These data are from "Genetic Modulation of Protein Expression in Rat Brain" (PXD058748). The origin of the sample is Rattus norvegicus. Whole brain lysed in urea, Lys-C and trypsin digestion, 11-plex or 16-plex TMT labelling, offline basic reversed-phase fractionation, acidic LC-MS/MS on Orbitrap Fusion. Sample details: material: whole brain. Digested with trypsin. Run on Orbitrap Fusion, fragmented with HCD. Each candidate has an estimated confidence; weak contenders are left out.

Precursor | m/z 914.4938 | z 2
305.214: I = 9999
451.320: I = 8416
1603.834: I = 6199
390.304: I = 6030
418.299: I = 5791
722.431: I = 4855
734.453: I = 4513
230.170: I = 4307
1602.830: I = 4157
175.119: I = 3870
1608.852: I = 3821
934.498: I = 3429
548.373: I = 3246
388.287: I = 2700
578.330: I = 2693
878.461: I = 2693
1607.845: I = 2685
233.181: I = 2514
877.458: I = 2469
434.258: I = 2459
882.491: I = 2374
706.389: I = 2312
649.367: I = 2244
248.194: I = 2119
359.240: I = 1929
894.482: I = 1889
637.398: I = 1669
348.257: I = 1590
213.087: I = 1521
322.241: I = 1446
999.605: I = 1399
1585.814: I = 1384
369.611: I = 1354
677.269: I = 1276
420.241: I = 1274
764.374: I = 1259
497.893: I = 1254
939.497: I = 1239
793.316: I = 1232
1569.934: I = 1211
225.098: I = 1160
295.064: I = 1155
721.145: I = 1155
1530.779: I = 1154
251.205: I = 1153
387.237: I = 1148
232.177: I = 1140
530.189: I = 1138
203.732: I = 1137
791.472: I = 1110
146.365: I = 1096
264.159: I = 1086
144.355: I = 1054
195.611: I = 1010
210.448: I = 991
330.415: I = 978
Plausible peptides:
* [TMTpro]-LC[Carbamidomethyl]AGLDC[Carbamidomethyl]PWK[TMTpro] 0.99
Monoisotopic mass: 1826.9668 Da
Precursor error: +3.4 ppm
Cleavages seen: 8 of 9
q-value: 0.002
Protein match: FAT atypical cadherin 1 (Fat1, A0A8I6AQL3)
Position in protein: 3761-3770
Taxon: Rattus norvegicus
Measured neutral mass: 1826.973 Da
Order not fixed by the main ion series: L5-D6
Interpreted peaks:
305.214 → cleaved tag
451.320 → y1+
390.304 → a1+
418.299 → b1+
734.453 → y3+
934.498 → b6+
578.330 → b2+
878.461 → y4-NH3+ M+1
877.458 → y4-NH3+
706.389 → b4+
649.367 → b3+
894.482 → y4+
637.398 → y2+